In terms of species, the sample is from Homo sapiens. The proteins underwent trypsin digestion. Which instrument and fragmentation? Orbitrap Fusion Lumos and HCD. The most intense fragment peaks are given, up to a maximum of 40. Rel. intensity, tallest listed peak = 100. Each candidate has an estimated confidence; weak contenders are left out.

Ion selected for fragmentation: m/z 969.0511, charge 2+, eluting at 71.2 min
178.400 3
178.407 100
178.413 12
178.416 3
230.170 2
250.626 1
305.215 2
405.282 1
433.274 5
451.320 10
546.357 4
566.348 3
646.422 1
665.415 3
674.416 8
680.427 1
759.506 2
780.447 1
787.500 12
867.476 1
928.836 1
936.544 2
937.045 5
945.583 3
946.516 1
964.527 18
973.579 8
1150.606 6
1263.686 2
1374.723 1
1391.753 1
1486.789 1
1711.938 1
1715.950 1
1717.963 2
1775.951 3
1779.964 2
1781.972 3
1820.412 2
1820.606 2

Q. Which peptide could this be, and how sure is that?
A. [TMTpro]-QLQLWPSDVDK[TMTpro]
P(correct): 99%

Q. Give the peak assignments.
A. y1 (451.320); y2 (566.348); y3 (665.415); y4 (780.447); y5 (867.476); y6 (964.527); y7 (1150.606); y8 (1263.686); y9 (1391.753); b1 (433.274); b2 (546.357); b3 (674.416); b4 (787.500); b5 (973.579); b10 (1486.789); y6-H2O (946.516); y9-NH3 (1374.723); a1 (405.282); a3 (646.422); a4 (759.506); a5 (945.583); cleaved tag (305.215)

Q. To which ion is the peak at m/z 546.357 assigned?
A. Peak at m/z 546.357, assigned b2: the first 2 residues (QL), charge 1+.

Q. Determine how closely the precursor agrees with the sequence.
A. The theoretical m/z is 969.0530, which gives an error of -2.0 ppm.